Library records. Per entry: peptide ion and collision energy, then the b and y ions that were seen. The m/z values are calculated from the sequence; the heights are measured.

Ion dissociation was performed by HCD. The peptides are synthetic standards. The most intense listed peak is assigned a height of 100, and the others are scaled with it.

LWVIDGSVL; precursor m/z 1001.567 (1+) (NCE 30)
132.102	1	y1
231.170	3	y2
300.171	100	b2
399.239	63	b3
490.251	2	y5
512.323	6	b4
603.335	4	y6
627.350	3	b5
684.372	5	b6
771.404	6	b7

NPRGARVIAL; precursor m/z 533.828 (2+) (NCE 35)
132.102	44	y1
203.139	67	y2
212.103	7	b2
316.223	4	y3
326.686	61	b6++
368.204	24	b3
376.220	13	b7++
428.280	31	y8++
432.762	26	b8++
468.280	100	b9++
476.806	48	y9++
496.263	5	b5
571.393	7	y5
642.430	7	y6
699.451	92	y7

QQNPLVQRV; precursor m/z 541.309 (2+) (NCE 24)
118.086	6	y1
257.124	32	b2
274.187	19	y2
356.229	43	y6++
371.167	15	b3
402.246	74	y3
413.251	21	y7++
477.280	4	y8++
482.770	15	b8++
501.314	53	y4
614.398	15	y5
680.373	4	b6
711.451	100	y6
825.494	64	y7

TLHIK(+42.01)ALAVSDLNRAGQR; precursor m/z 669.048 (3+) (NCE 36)
175.119	8	y1
215.139	4	b2
352.198	37	b3
407.736	30	y7++
431.236	4	y4
465.282	4	b4
508.765	3	y9++
558.299	4	y10++
593.818	8	y11++
635.388	4	b5
650.360	13	y12++
685.879	38	y13++
706.425	4	b6
770.931	100	y14++
814.464	5	y7
819.509	1	b7
827.473	75	y15++
890.546	1	b8
896.003	20	y16++
1016.523	1	y9

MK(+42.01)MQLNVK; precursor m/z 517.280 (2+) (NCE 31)
147.113	13	y1
246.181	7	y2
302.153	47	b2
360.224	14	y3
433.194	7	b3
451.760	19	y7++
473.308	13	y4
561.252	5	b4
601.367	20	y5
674.336	4	b5
732.407	100	y6
788.379	3	b6
887.448	2	b7
902.513	34	y7

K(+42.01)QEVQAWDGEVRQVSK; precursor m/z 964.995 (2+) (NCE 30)
147.113	4	y1
234.145	17	y2
299.171	84	b2
333.213	5	y3
428.214	98	b3
461.272	4	y4
527.282	53	b4
617.373	20	y5
655.341	19	b5
716.441	29	y6
726.378	22	b6
751.392	6	y13++
798.892	11	b13++
815.913	23	y14++
848.426	6	b14++
879.942	13	y15++
891.942	5	b15++
902.505	100	y8
912.457	5	b7
1017.532	51	y9
1027.484	12	b8
1203.612	65	y10
1274.649	76	y11
1402.707	54	y12
1501.776	27	y13
1630.818	31	y14

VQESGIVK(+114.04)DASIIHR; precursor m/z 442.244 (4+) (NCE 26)
175.119	16	y1
213.135	19	y3++
228.134	33	b2
269.677	8	y4++
312.178	45	y2
313.193	18	y5++
348.711	16	y6++
351.865	14	y8+++
357.177	7	b3
384.888	39	y9+++
406.225	25	y7++
422.582	9	y10+++
425.262	83	y3
441.589	6	y11+++
470.600	14	y12+++
501.230	18	b5
513.614	6	y13+++
527.294	99	y8++
538.346	27	y4
556.301	14	y14+++
576.828	100	y9++
614.314	25	b6
625.378	32	y5
661.881	16	y11++
696.415	19	y6
705.397	30	y12++
713.383	11	b7
811.442	30	y7

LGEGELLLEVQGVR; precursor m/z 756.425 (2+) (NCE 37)
171.113	29	b2
175.119	28	y1
274.187	3	y2
300.155	40	b3
331.209	19	y3
357.177	11	b4
459.267	19	y4
486.219	13	b5
558.336	50	y5
599.304	7	b6
687.378	61	y6
712.388	3	b7
800.462	100	y7
913.547	82	y8
1026.631	50	y9
1155.673	10	y10
1212.695	23	y11
1341.737	3	y12
1398.759	7	y13

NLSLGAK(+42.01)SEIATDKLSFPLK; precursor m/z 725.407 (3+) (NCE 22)
228.134	21	b2
315.166	4	b3
724.903	26	y13++
809.956	5	y14++
845.475	6	y15++
873.985	53	y16++
930.527	29	y17++
974.044	100	y18++

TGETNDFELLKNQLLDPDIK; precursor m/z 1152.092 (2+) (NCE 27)
260.197	29	y2
472.277	100	y4
587.304	17	y5
618.237	8	b6
700.388	8	y6
1007.432	4	b9
1008.536	4	y17++
1022.497	4	b18++
1055.573	8	y9
1120.516	8	b10
1183.668	12	y10
1296.752	8	y11
1409.836	4	y12
1831.907	25	b16

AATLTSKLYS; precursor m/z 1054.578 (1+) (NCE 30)
143.081	2	b2
244.129	27	b3
269.113	2	y2
357.213	12	b4
458.261	29	b5
510.292	16	y4
545.293	13	b6
597.324	15	y5
673.388	23	b7
698.372	7	y6
786.472	100	b8
949.535	34	b9

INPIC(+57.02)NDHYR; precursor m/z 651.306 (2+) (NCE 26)
175.119	1	y1
228.134	13	b2
325.187	3	b3
338.182	2	y2
432.674	1	y6++
475.241	3	y3
489.217	2	y7++
537.743	100	y8++
594.764	14	y9++
704.311	3	y5
864.342	14	y6
977.426	3	y7
1074.479	26	y8

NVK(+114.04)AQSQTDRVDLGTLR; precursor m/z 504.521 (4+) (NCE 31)
175.119	11	y1
214.119	15	b2
288.203	4	y2
389.251	5	y3
446.272	16	y4
456.257	5	b3
465.280	19	y8++
486.249	6	b8++
522.793	16	y9++
527.294	5	b4
573.317	100	y10++
601.322	54	y15+++
634.345	13	y16+++
637.347	38	y11++
674.383	5	y6
680.863	79	y12++
744.892	34	y13++
773.452	4	y7
780.410	32	y14++
785.403	12	b13++